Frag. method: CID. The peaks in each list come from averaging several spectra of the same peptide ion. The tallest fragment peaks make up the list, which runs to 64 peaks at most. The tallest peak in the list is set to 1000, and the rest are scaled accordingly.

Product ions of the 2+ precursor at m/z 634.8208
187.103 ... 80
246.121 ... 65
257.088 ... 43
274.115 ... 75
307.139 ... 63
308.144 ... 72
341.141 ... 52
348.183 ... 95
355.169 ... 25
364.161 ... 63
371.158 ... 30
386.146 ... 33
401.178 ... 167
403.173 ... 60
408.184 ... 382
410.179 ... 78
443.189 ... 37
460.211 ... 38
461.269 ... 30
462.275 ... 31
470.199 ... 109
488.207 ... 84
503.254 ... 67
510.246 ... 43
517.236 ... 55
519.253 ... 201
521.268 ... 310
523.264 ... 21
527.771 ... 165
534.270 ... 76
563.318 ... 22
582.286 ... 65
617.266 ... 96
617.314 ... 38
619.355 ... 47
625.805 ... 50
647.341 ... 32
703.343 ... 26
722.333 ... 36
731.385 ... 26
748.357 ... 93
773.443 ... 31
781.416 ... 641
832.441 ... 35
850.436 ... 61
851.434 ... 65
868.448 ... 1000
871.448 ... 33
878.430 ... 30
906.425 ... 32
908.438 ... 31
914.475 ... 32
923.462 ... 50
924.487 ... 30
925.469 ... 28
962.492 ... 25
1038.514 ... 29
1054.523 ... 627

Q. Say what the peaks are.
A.
m/z 187.103: a2
m/z 246.121: internal WS-CO
m/z 274.115: internal WS
m/z 307.139: y2
m/z 348.183: internal SFL
m/z 401.178: b3
m/z 408.184: y3
m/z 460.211: a4
m/z 461.269: internal SFLI
m/z 470.199: b4-H2O
m/z 488.207: b4
m/z 503.254: y4-H2O
m/z 519.253: y8-NH3++
m/z 521.268: y4
m/z 527.771: y8++
m/z 534.270: internal WSFL
m/z 617.266: b5-H2O
m/z 625.805: precursor-H2O++
m/z 748.357: b6
m/z 781.416: y6
m/z 850.436: y7-H2O
m/z 851.434: y7-H2O M+1
m/z 868.448: y7
m/z 962.492: b8
m/z 1054.523: y8

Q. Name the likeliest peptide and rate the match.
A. DVWSFLITC[Carbamidomethyl]K
Estimated probability: 0.99
Other candidates: nothing close